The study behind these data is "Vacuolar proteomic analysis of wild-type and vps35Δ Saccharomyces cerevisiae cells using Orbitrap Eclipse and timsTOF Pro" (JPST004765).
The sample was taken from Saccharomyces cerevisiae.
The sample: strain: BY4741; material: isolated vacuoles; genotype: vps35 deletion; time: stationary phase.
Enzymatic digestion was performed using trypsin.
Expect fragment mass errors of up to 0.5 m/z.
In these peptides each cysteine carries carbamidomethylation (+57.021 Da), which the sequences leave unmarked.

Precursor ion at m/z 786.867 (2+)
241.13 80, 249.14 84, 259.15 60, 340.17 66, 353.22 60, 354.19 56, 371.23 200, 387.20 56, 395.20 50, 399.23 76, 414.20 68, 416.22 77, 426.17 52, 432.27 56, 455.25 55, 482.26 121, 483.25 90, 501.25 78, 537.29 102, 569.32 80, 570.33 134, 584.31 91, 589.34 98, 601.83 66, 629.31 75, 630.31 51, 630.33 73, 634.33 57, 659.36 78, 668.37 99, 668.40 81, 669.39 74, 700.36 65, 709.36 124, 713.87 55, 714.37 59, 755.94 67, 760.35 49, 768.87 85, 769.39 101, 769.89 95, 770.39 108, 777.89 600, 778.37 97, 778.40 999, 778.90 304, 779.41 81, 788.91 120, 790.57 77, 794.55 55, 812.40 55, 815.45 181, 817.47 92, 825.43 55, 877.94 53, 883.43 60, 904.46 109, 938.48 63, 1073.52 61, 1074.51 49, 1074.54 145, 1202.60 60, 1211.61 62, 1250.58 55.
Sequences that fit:
#1 EQLEEEFVRQEH: 99%
Modifications: none
Chemical formula: C67H101N19O25
Bonds covered: 7 of 11
Residues the ladder does not order: E1-L3, R9-E11
Explained peaks: 241.13 -> b2-NH3, 353.22 -> b3-H2O, 371.23 -> b3, 395.20 -> y3-H2O, 482.26 -> b4-H2O, 537.29 -> y8^2, 569.32 -> y4, 601.83 -> y9^2, 629.31 -> b5, 668.37 -> y5, 709.36 -> b11^2, 777.89 -> p-H2O^2, 815.45 -> y6, 1073.52 -> y8, 1074.51 -> y8 13C, 1202.60 -> y9